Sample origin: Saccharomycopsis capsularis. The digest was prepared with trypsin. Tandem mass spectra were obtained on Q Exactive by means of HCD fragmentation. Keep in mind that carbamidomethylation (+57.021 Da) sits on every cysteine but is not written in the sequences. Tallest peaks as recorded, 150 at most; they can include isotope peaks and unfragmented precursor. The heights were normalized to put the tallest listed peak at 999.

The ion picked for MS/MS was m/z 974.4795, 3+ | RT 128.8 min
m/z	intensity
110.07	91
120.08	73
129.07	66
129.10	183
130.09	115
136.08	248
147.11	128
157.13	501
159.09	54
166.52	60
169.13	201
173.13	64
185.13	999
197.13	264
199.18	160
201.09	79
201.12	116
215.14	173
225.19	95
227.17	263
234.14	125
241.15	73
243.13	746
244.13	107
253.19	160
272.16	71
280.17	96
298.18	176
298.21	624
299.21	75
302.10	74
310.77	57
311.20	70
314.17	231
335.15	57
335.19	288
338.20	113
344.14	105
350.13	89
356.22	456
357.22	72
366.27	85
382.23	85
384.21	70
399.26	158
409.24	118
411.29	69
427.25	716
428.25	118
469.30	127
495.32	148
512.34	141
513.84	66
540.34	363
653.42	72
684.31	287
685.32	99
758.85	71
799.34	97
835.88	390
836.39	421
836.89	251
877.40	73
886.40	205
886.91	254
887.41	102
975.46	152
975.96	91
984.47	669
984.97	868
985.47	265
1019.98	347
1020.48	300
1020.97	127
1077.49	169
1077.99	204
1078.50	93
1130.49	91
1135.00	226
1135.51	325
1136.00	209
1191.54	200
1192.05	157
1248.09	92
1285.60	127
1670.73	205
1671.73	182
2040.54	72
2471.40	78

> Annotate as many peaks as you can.
147.11 y1 +K, 234.14 y2 +S, 335.19 y3 +T, 684.31 y6 +GYE, 799.34 y7 +D, 1130.49 y10 +PAY, 758.85 y13++ +ETR, 1670.73 y15 +PG, 835.88 y15++, 886.40 y16++ +T, 984.47 y18++ +PV, 1019.98 y19++ +A, 1077.49 y20++ +D, 1135.00 y21++ +D, 1191.54 y22++ +L, 1248.09 y23++ +L, 185.13 b2 +AL, 298.21 b3 +L, 427.25 b4 +E, 540.34 b5 +L, 653.42 b6 +L, 129.10 y1-H2O, 130.09 y1-NH3, 159.09 y3-H2O++, 877.40 y16-H2O++, 409.24 b4-H2O, 1285.60 b24-NH3++, 157.13 a2, 399.26 a4, 512.34 a5, 169.13 int PV-CO, 173.13 int VT-CO, 197.13 int PV, 199.18 int LL-CO, 201.12 int VT, 215.14 int LE-CO, 227.17 int LL, 243.13 int LE, 280.17 int PVT-H2O, 298.18 int PVT, 302.10 int DDA, 338.20 int LLE-H2O, 344.14 int LDD, 350.13 int AYD, 356.22 int LLE, 469.30 int LLEL, 136.08 Y immonium, 244.13 int LE M+1, 299.21 b3 M+1, 357.22 int LLE M+1, 428.25 b4 M+1, 685.32 y6 M+1, 836.39 y15++ M+1, 836.89 y15++ M+2, 886.91 y16++ M+1, 887.41 y16++ M+2, 984.97 y18++ M+1, 985.47 y18++ M+2, 1020.48 y19++ M+1, 1020.97 y19++ M+2, 1077.99 y20++ M+1, 1078.50 y20++ M+2, 1671.73 y15 M+1

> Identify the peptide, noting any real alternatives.
ALLELLDDAPVTPGETRPAYDGYETSK
Confidence in the match: confident